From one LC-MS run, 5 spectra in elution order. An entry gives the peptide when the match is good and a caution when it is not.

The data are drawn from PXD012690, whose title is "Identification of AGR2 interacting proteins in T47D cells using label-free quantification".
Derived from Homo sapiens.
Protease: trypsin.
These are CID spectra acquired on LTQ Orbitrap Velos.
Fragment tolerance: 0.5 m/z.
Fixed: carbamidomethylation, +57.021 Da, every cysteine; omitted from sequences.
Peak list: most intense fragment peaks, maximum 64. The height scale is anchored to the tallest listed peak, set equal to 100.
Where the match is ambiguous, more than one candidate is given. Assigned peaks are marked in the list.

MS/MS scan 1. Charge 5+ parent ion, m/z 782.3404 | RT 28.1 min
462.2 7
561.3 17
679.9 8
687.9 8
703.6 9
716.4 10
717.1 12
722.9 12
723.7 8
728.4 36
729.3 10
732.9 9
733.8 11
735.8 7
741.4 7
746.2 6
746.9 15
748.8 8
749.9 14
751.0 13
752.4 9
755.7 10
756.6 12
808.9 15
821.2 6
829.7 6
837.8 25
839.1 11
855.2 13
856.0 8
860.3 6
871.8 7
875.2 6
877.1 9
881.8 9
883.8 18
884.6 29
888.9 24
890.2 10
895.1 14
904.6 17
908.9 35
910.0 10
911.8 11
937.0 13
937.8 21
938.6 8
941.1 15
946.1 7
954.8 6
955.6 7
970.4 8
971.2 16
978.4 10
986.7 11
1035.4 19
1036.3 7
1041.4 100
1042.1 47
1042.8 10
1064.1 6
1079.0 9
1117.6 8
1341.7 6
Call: not identified

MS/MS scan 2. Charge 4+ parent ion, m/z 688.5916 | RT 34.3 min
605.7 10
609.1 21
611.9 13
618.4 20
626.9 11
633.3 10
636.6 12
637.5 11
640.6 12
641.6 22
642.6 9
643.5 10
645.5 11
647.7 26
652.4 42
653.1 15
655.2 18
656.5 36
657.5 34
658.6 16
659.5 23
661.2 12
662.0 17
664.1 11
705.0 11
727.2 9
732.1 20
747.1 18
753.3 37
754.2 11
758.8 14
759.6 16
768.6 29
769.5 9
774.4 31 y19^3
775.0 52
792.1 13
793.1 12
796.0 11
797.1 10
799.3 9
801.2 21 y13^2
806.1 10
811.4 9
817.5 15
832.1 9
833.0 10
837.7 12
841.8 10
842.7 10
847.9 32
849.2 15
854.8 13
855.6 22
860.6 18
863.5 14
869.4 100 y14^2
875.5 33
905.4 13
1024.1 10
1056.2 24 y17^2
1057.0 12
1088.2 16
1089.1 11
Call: TSNKPLM[Oxidation]IIHHLDECPHSQALKK and a calcium ion in place of two protons (+37.947 Da), position not fixed by the fragments
Confidence in the match: 0.90

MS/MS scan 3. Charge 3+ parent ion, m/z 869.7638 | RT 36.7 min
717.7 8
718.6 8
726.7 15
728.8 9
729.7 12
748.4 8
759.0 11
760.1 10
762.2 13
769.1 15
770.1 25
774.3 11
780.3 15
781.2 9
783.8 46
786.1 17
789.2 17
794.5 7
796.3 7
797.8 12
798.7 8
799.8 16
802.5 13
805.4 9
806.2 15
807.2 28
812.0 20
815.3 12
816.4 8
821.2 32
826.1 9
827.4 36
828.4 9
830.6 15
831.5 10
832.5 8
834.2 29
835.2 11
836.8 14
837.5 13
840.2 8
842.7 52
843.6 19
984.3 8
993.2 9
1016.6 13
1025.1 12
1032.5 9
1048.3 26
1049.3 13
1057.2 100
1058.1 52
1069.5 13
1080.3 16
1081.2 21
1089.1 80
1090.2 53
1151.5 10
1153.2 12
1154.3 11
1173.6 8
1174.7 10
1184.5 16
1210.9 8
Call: no peptide assigned

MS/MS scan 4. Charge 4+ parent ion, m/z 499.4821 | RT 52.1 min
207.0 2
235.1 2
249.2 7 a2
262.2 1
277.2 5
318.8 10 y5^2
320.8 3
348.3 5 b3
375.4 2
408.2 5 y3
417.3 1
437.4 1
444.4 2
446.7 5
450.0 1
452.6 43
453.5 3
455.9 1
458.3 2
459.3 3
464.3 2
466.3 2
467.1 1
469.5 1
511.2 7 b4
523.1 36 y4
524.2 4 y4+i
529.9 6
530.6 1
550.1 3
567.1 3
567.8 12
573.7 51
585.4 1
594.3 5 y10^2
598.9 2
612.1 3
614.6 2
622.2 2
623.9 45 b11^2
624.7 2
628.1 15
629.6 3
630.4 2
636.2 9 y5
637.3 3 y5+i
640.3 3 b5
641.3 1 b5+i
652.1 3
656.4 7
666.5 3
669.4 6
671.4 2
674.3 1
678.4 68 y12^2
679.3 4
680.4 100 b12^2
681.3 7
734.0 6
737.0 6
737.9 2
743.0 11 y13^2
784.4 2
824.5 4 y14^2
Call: LYAYEPADTALLLDNM[Oxidation]K with a calcium ion in place of two protons (+37.947 Da); the site is not settled
Confidence in the match: 0.90

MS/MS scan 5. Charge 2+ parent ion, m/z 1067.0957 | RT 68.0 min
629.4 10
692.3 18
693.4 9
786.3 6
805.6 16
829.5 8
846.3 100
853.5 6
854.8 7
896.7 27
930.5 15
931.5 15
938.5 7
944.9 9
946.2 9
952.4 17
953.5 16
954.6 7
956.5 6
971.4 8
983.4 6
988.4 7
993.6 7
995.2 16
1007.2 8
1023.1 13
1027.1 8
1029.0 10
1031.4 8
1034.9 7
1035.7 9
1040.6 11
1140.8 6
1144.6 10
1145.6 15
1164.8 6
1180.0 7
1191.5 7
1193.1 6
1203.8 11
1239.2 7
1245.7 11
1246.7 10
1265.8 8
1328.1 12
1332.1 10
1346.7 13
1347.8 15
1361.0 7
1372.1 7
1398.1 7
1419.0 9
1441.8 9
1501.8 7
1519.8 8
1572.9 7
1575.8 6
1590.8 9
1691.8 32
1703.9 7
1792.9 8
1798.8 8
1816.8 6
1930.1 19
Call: not identified